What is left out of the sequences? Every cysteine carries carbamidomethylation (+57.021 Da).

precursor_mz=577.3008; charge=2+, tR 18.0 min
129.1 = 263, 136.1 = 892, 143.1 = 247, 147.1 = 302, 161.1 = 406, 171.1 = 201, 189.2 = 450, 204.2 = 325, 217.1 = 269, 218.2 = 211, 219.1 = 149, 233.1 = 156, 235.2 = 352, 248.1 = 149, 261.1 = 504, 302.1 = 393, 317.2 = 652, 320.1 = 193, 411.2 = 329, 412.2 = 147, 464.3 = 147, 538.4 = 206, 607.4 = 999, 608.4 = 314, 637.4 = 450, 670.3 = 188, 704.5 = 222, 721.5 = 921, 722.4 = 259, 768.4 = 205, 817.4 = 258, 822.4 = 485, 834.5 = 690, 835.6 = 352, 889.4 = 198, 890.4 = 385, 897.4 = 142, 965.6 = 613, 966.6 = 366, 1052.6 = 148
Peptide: TSMLNPVYTK
ID confidence: very strong
Modifications: none
Calculated monoisotopic mass: 1152.5849 Da
Precursor mass error: +1.9 ppm
Intensity explained: 63%
Bond coverage: 8 of 9
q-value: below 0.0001
Protein: Uncharacterized protein (Nmar_0665, A9A3D2)
Residues: 314-323
Organism: Nitrosopumilus maritimus
Residues whose order the peaks leave open: P6-V7
Ions assigned: 607.4 (y5), 721.5 (y6), 136.1 (Y immonium), 834.5 (y7), 965.6 (y8), 189.2 (b2), 161.1 (a2), 302.1 (b3-H2O), 966.6 (y8 13C), 835.6 (y7 13C), 411.2 (y3), 608.4 (y5 13C), 147.1 (y1), 129.1 (y1-H2O), 722.4 (y6 13C), 817.4 (y7-NH3), 704.5 (y6-NH3), 171.1 (b2-H2O), 889.4 (b8-NH3), 320.1 (b3), 248.1 (y2), 1052.6 (y9)

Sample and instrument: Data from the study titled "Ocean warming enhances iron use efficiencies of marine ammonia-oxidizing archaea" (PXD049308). Sampled organism(s): Nitrosopumilus maritimus SCM1. Sample conditions: strain: SCM1; material: whole cells; medium: trace metal clean medium with 1 mM ammonia. Digestion was done with trypsin. Data were collected on Orbitrap Fusion. The fragment scans are low resolution (about ±0.5 m/z).